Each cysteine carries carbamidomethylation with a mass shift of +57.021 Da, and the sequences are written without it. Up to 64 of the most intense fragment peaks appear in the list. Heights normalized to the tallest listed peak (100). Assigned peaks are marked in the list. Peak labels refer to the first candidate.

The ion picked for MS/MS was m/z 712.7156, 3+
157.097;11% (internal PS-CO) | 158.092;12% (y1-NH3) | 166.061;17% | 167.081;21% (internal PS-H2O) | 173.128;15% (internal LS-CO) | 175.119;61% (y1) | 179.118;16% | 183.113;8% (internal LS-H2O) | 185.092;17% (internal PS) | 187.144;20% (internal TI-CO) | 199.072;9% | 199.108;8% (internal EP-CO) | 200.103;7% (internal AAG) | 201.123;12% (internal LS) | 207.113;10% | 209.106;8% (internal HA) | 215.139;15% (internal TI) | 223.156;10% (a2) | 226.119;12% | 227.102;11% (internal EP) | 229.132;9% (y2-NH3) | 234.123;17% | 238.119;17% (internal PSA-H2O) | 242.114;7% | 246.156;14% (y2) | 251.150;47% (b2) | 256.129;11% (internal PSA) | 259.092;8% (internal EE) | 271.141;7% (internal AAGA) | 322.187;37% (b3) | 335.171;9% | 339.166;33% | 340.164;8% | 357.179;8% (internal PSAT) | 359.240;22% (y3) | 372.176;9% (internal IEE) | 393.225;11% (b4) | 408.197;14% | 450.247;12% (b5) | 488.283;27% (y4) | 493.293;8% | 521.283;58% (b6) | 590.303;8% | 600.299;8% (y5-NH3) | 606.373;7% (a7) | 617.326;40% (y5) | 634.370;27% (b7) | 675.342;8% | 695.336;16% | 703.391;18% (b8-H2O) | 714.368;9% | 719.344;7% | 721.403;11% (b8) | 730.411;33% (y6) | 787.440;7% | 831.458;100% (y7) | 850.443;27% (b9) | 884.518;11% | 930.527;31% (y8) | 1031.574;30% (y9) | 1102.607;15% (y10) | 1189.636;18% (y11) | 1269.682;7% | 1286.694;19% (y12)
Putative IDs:
- IHAAGALSEPSATVTIEELAR (99%)
Modified residues: none; Chemical formula: C92H154N26O32; Precursor mass error: +1.3 ppm; Intensity explained: 80%; Cleavages seen: 19 of 20; Species: Vicugna pacos; Measured neutral mass: 2135.125 Da

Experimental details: Organism(s): Vicugna pacos. Recorded for this sample: material: follicular fluid; time: preovulatory (7-9 mm follicles). The sample was digested using trypsin. The peptide ions were fragmented by HCD; the mass spectrometer was Q Exactive.